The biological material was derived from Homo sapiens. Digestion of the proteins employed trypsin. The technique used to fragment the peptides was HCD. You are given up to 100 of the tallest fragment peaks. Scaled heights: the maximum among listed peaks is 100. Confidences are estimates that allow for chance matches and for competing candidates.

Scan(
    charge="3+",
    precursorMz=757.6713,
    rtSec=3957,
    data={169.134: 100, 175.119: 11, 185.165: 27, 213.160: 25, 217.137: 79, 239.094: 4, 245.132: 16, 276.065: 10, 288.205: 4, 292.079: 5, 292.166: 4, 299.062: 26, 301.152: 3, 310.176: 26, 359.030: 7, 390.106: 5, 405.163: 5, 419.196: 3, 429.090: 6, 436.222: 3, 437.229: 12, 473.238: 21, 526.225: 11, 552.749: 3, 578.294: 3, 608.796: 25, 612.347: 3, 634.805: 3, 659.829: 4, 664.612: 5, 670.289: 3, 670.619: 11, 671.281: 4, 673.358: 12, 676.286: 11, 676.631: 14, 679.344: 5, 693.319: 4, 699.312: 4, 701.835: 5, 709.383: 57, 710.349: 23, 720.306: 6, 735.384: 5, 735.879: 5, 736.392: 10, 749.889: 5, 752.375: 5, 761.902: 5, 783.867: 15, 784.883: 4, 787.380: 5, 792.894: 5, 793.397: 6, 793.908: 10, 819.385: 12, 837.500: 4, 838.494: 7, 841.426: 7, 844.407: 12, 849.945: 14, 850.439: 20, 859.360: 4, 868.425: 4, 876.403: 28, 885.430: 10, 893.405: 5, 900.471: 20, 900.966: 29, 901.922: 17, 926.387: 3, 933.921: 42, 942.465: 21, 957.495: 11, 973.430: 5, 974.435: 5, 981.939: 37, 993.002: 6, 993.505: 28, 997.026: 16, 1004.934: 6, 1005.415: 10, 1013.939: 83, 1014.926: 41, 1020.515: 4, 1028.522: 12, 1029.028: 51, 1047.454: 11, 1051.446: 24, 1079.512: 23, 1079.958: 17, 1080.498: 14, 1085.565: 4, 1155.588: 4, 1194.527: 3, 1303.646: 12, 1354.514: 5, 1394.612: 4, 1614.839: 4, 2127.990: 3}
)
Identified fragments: 310.176 [y2], 473.238 [y3], 673.358 [y5], 885.430 [y7], 1155.588 [y9], 578.294 [y9^2+], 659.829 [y10^2+], 710.349 [y11^2+], 783.867 [y12^2+], 819.385 [y13^2+], 876.403 [y14^2+], 933.921 [y15^2+], 1013.939 [y16^2+], 245.132 [b2], 405.163 [b3], 292.166 [y2-18], 701.835 [y11-17^2+], 844.407 [y14-64^2+], 901.922 [y15-64^2+], 981.939 [y16-64^2+], 1004.934 [y16-18^2+], 1005.415 [y16-17^2+], 217.137 [a2], 390.106 [internal C(cam)DN]
Best hit: LMC(cam)DNAM(ox)TYNRPDTVYYK
Match probability: 0.99
Other candidates: none found
PTMs: carbamidomethylation on C3 and oxidation on M7; Elemental formula: C97H147N25O32S3; Calculated mass: 2269.9806 Da; Explained intensity: 34%; Protein's organism: Homo sapiens; Observed mass: 2269.992 Da; Order not shown by the fragments: L1-M2, N10-R11, P12-D13, T14-V15, Y17-K18